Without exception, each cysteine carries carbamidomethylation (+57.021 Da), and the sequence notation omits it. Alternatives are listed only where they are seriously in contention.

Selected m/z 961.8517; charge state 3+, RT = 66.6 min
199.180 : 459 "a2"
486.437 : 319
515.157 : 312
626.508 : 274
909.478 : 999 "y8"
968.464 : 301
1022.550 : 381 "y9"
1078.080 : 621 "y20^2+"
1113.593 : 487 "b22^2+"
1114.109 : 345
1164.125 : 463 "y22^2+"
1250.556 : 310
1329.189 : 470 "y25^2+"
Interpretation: LINDTTATALGYGITKLDLPGPEEKPR
Match confidence: tentative
Not ruled out: -
Precursor neutral mass: 2882.533 Da

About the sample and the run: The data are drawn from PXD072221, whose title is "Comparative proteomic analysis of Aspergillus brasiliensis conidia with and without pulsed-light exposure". This one is from Aspergillus brasiliensis CBS 101740. The peptides result from digestion with trypsin. MS used: Q Exactive HF.